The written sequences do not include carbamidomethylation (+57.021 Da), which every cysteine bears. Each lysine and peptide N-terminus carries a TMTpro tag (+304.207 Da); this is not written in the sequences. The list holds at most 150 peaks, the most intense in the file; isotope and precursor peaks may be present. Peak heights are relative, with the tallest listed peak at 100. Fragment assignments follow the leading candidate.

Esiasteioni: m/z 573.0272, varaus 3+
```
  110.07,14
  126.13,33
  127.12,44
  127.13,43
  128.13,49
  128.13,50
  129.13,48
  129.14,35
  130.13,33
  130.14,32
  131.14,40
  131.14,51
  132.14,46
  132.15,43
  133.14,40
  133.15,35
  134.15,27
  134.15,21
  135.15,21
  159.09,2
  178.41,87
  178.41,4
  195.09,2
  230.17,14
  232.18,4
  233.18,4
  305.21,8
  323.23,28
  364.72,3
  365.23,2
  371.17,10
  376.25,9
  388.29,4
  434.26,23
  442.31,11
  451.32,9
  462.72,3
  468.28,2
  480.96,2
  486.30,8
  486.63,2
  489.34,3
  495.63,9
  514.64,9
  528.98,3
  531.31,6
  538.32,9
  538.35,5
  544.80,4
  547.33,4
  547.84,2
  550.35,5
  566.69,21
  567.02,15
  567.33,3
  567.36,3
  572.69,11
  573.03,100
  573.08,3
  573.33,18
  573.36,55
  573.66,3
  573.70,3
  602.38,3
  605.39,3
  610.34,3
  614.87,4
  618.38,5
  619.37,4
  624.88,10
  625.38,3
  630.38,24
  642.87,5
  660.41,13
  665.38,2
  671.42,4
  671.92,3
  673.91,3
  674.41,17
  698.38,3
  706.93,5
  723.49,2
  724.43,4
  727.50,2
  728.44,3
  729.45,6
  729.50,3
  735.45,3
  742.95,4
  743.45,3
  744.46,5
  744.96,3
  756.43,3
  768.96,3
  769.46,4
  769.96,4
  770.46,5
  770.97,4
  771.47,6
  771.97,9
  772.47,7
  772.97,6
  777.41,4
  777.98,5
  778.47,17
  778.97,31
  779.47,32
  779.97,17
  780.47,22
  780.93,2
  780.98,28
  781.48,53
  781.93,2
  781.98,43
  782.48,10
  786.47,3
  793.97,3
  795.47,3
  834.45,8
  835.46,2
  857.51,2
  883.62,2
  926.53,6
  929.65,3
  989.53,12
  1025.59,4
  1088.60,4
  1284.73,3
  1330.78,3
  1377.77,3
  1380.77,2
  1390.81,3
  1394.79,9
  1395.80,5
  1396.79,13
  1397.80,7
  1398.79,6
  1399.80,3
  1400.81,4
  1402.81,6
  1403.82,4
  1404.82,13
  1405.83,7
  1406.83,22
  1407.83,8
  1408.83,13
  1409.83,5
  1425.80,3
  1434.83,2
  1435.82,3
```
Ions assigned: y(1) +K 451.32 | y(2) +K 883.62 | y(2)²⁺ 442.31 | y(4)²⁺ +TD 550.35 | y(5)²⁺ +E 614.87 | y(6)²⁺ +L 671.42 | b(1) +A 376.25 | b(2) +L 489.34 | b(3) +E 618.38 | b(5) +TD 834.45 | b(6)-H2O²⁺ 624.88 | precursor³⁺ 573.03 | whole tag 305.21 | tag reporter 126.13 | tag reporter 127.12 | tag reporter 127.13 | tag reporter 128.13 | tag reporter 128.13 | tag reporter 129.13 | tag reporter 129.14 | tag reporter 130.13 | tag reporter 130.14 | tag reporter 131.14 | tag reporter 131.14 | tag reporter 132.14 | tag reporter 132.15 | tag reporter 133.14 | tag reporter 133.15 | tag reporter 134.15 | tag reporter 134.15 | tag reporter 135.15 | precursor³⁺ 13C 573.36 | precursor³⁺ 13C2 573.70 | b(6)-H2O²⁺ 13C 625.38 | y(6)²⁺ 13C 671.92 | b(5) 13C 835.46
Proposed peptide: ALETDKK
Conf.: very likely, 90%
Modified residues: only the fixed ones; Formula: C58[13C]21H136N12[15N]6O22; Monoisotopic mass: 1716.0603 Da; Precursor error: -0.3 ppm; Bond coverage: 5 of 6; Observed mass: 1716.060 Da

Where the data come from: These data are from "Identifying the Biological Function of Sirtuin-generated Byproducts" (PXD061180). The sample originates from Homo sapiens. Experimental condition: strain: HCT116; material: cell lysate; extract: soluble fraction after 48-58 °C heat gradient; multiplexed treatments: water control, O-acetyl-ADP-ribose, ADP-ribose, nicotinamide, NAD, AMP (1 mM each). Proteolysis was carried out with trypsin. Tandem mass spectra were obtained on Orbitrap Fusion Lumos by means of HCD fragmentation.